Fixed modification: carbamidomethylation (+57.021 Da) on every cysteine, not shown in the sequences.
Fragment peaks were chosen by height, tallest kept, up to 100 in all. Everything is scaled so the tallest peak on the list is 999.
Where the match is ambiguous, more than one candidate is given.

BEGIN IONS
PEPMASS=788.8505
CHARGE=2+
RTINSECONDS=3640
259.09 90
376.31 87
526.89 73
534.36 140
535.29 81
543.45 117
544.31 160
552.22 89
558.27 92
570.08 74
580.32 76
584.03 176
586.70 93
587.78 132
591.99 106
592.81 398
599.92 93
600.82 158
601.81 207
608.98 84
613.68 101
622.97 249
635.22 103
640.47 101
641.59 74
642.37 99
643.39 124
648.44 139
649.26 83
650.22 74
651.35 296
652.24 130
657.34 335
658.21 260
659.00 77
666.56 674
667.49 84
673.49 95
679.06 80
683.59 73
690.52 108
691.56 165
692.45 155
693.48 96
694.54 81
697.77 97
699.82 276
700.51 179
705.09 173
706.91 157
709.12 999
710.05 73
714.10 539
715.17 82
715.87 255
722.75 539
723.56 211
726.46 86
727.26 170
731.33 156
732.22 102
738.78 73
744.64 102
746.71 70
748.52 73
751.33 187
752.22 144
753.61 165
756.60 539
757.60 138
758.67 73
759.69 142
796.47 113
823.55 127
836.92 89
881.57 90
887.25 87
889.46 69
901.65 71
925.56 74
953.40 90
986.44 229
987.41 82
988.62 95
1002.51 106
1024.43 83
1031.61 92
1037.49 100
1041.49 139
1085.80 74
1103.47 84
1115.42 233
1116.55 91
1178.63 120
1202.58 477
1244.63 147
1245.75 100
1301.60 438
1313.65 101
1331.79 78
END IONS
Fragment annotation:
b10^2 or y10^2	666.56
b8	1115.42
b7	986.44
y11^2	731.33
b9	1244.63
y8	1041.49
b6	823.55
b9 iso1	1245.75
b8 iso1	1116.55
b7 iso1	987.41
b10	1331.79
Peptide call: DEYKRMYEESIN
Est. probability: 0.99
Competing matches: n/a
Modifications: none
Share of listed intensity explained: 13%
Cleavages seen: 7 of 11
Observed mass: 1575.686 Da

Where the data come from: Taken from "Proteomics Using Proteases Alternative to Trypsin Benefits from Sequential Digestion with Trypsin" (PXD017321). Sample origin: Schizosaccharomyces pombe OY26. Experimental condition: strain: oy26; material: whole cell lysate; extract: in-gel digest with AspN. The enzyme used for digestion was Asp-N. The instrument was LTQ Orbitrap Elite, and the fragmentation method was CID. Expect fragment mass errors of up to 0.5 m/z.